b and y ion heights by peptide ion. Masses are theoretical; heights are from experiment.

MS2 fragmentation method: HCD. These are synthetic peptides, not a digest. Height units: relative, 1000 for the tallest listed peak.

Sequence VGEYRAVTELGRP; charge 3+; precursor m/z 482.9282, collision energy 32
<peaks>
| 116.0706 | 20 | y(1),
| 157.0972 | 50 | b(2),
| 329.1932 | 70 | y(3),
| 442.2773 | 110 | y(4),
| 499.7907 | 20 | y(9)^2,
| 571.3198 | 60 | y(5),
| 581.3224 | 230 | y(10)^2,
| 645.8437 | 170 | y(11)^2,
| 666.3569 | 10 | b(12)^2,
| 672.3675 | 90 | y(6),
| 674.3544 | 1000 | y(12)^2,
| 676.3413 | 50 | b(6),
| 775.4097 | 20 | b(7),
| 842.4730 | 20 | y(8),
| 1005.5000 | 10 | b(9)
</peaks>

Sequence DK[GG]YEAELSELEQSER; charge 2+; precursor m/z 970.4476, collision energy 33
<peaks>
| 175.1190 | 170 | y(1),
| 304.1616 | 50 | y(2),
| 358.1721 | 310 | b(2),
| 391.1936 | 160 | y(3),
| 519.2521 | 290 | y(4),
| 521.2354 | 370 | b(3),
| 648.2947 | 270 | y(5),
| 650.2780 | 120 | b(4),
| 721.3151 | 90 | b(5),
| 761.3788 | 340 | y(6),
| 850.3577 | 90 | b(6),
| 883.3918 | 10 | b(14)^2,
| 890.4214 | 280 | y(7),
| 963.4418 | 70 | b(7),
| 977.4534 | 1000 | y(8),
| 1050.4739 | 20 | b(8),
| 1090.5375 | 810 | y(9),
| 1179.5165 | 10 | b(9),
| 1219.5801 | 700 | y(10),
| 1290.6172 | 910 | y(11),
| 1419.6598 | 690 | y(12),
| 1582.7231 | 730 | y(13)
</peaks>

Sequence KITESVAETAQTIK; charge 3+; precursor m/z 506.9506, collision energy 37
<peaks>
| 147.1128 | 500 | y(1),
| 242.1863 | 110 | b(2),
| 260.1969 | 250 | y(2),
| 331.1976 | 50 | y(6)^2,
| 343.2340 | 90 | b(3),
| 361.2445 | 430 | y(3),
| 472.2766 | 430 | b(4),
| 480.2558 | 40 | b(9)^2,
| 489.3031 | 310 | y(4),
| 559.3086 | 630 | b(5),
| 560.3402 | 650 | y(5),
| 658.3770 | 570 | b(6),
| 661.3879 | 1000 | y(6),
| 729.4141 | 240 | b(7),
| 790.4305 | 510 | y(7),
| 858.4567 | 90 | b(8),
| 861.4677 | 390 | y(8)
</peaks>

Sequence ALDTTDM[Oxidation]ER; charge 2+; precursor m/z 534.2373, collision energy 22
<peaks>
| 175.1190 | 30 | y(1),
| 185.1284 | 490 | b(2),
| 300.1554 | 200 | b(3),
| 304.1616 | 20 | y(2),
| 384.6633 | 20 | y(6)^2,
| 401.2031 | 100 | b(4),
| 442.1767 | 160 | y(7)^2,
| 451.1969 | 40 | y(3),
| 498.7188 | 120 | y(8)^2,
| 502.2508 | 50 | b(5),
| 566.2239 | 160 | y(4),
| 617.2777 | 10 | b(6),
| 667.2715 | 240 | y(5),
| 768.3193 | 270 | y(6),
| 883.3462 | 1000 | y(7)
</peaks>

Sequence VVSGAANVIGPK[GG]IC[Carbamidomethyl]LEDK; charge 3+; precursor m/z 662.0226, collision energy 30
<peaks>
| 147.1128 | 70 | y(1),
| 199.1441 | 650 | b(2),
| 262.1397 | 140 | y(2),
| 286.1761 | 60 | b(3),
| 391.1823 | 100 | y(3),
| 414.2347 | 20 | b(5),
| 485.2718 | 10 | b(6),
| 504.2664 | 70 | y(4),
| 558.7896 | 210 | y(8)^2,
| 587.3002 | 270 | y(9)^2,
| 599.3148 | 100 | b(7),
| 643.8423 | 140 | y(10)^2,
| 664.2971 | 260 | y(5),
| 693.3765 | 40 | y(11)^2,
| 698.3832 | 70 | b(8),
| 750.3979 | 60 | y(12)^2,
| 777.3811 | 160 | y(6),
| 785.9165 | 50 | y(13)^2,
| 821.4351 | 30 | y(14)^2,
| 849.9458 | 40 | y(15)^2,
| 893.4618 | 300 | y(16)^2,
| 942.9960 | 40 | y(17)^2,
| 1019.5190 | 40 | y(7),
| 1116.5718 | 350 | y(8),
| 1173.5933 | 1000 | y(9),
| 1286.6772 | 450 | y(10),
| 1385.7457 | 80 | y(11),
| 1499.7887 | 40 | y(12)
</peaks>

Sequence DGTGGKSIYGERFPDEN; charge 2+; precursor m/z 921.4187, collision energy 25
<peaks>
| 173.0557 | 10 | b(2),
| 274.1034 | 30 | b(3),
| 331.1248 | 20 | b(4),
| 388.1463 | 80 | b(5),
| 474.1831 | 230 | y(4),
| 516.2413 | 180 | b(6),
| 603.2733 | 140 | b(7),
| 621.2515 | 90 | y(5),
| 684.8307 | 40 | b(13)^2,
| 716.3574 | 200 | b(8),
| 727.8492 | 100 | y(12)^2,
| 733.3572 | 70 | b(14)^2,
| 756.3599 | 90 | y(13)^2,
| 777.3526 | 120 | y(6),
| 784.8706 | 170 | y(14)^2,
| 790.8706 | 590 | b(15)^2,
| 835.3945 | 110 | y(15)^2,
| 855.3919 | 530 | b(16)^2,
| 863.9052 | 1000 | y(16)^2,
| 879.4207 | 150 | b(9),
| 906.3952 | 70 | y(7),
| 936.4421 | 20 | b(10),
| 963.4166 | 340 | y(8),
| 1065.4847 | 80 | b(11),
| 1126.4800 | 430 | y(9),
| 1221.5858 | 60 | b(12),
| 1239.5641 | 150 | y(10),
| 1326.5961 | 340 | y(11),
| 1368.6543 | 120 | b(13),
| 1511.7125 | 20 | y(13)
</peaks>

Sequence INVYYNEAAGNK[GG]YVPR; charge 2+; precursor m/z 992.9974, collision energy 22
<peaks>
| 228.1343 | 230 | b(2),
| 272.1717 | 1000 | y(2),
| 327.2027 | 310 | b(3),
| 371.2401 | 200 | y(3),
| 490.2660 | 150 | b(4),
| 534.3035 | 170 | y(4),
| 653.3293 | 150 | b(5),
| 748.3680 | 150 | y(12)^2,
| 767.3723 | 50 | b(6),
| 776.4413 | 90 | y(5),
| 829.8997 | 410 | y(13)^2,
| 879.4339 | 300 | y(14)^2,
| 890.4843 | 110 | y(6),
| 896.4149 | 170 | b(7),
| 936.4554 | 180 | y(15)^2,
| 947.5057 | 600 | y(7),
| 967.4520 | 150 | b(8),
| 1018.5428 | 520 | y(8),
| 1038.4891 | 150 | b(9),
| 1089.5800 | 490 | y(9),
| 1218.6226 | 260 | y(10),
| 1332.6655 | 520 | y(11),
| 1451.6914 | 90 | b(12),
| 1495.7288 | 380 | y(12),
| 1614.7546 | 60 | b(13),
| 1658.7921 | 120 | y(13),
| 1713.8231 | 290 | b(14)
</peaks>

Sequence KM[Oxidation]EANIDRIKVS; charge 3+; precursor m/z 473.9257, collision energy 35
<peaks>
| 106.0499 | 951 | y(1),
| 205.1183 | 512 | y(2),
| 276.1376 | 98 | b(2),
| 301.7029 | 171 | y(5)^2,
| 333.2133 | 122 | y(3),
| 405.1802 | 73 | b(3),
| 415.7584 | 24 | y(7)^2,
| 472.7798 | 49 | y(8)^2,
| 476.2173 | 146 | b(4),
| 487.7398 | 244 | b(8)^2,
| 508.2984 | 122 | y(9)^2,
| 544.2819 | 317 | b(9)^2,
| 572.8196 | 220 | y(10)^2,
| 590.2603 | 244 | b(5),
| 602.3984 | 73 | y(5),
| 608.3293 | 1000 | b(10)^2,
| 646.3373 | 195 | y(11)^2,
| 657.8635 | 122 | b(11)^2,
| 717.4254 | 268 | y(6),
| 818.3713 | 24 | b(7),
| 830.5094 | 98 | y(7),
| 944.5524 | 98 | y(8),
| 1015.5895 | 98 | y(9),
| 1087.5564 | 98 | b(9)
</peaks>

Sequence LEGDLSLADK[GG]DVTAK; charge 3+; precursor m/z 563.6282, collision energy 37
<peaks>
| 147.1128 | 320 | y(1),
| 218.1499 | 360 | y(2),
| 243.1339 | 510 | b(2),
| 300.1554 | 70 | b(3),
| 319.1976 | 570 | y(3),
| 388.2191 | 30 | y(6)^2,
| 415.1823 | 170 | b(4),
| 418.2660 | 440 | y(4),
| 445.7325 | 50 | y(7)^2,
| 481.2511 | 120 | y(8)^2,
| 528.2664 | 50 | b(5),
| 533.2930 | 480 | y(5),
| 537.7931 | 60 | y(9)^2,
| 581.3091 | 50 | y(10)^2,
| 615.2985 | 100 | b(6),
| 637.8512 | 10 | y(11)^2,
| 723.8754 | 10 | y(13)^2,
| 728.3825 | 30 | b(7),
| 775.4308 | 380 | y(6),
| 788.3967 | 10 | y(14)^2,
| 890.4578 | 600 | y(7),
| 914.4465 | 20 | b(9),
| 961.4949 | 1000 | y(8),
| 1074.5790 | 310 | y(9),
| 1161.6110 | 330 | y(10),
| 1274.6951 | 20 | y(11)
</peaks>

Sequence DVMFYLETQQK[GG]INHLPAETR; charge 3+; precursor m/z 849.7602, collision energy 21
<peaks>
| 215.1026 | 200 | b(2),
| 276.1666 | 80 | y(2),
| 346.1431 | 320 | b(3),
| 469.2462 | 30 | y(8)^2,
| 493.2115 | 210 | b(4),
| 525.7881 | 60 | y(9)^2,
| 573.2991 | 150 | y(5),
| 646.8571 | 70 | y(10)^2,
| 656.2748 | 170 | b(5),
| 686.3832 | 40 | y(6),
| 710.8864 | 90 | y(11)^2,
| 769.3589 | 100 | b(6),
| 774.9157 | 110 | y(12)^2,
| 823.4421 | 30 | y(7),
| 825.4395 | 280 | y(13)^2,
| 889.9608 | 560 | y(14)^2,
| 898.4015 | 80 | b(7),
| 937.4850 | 30 | y(8),
| 946.5029 | 760 | y(15)^2,
| 1028.0345 | 1000 | y(16)^2,
| 1101.5687 | 680 | y(17)^2,
| 1136.5570 | 60 | b(18)^2,
| 1167.0890 | 310 | y(18)^2
</peaks>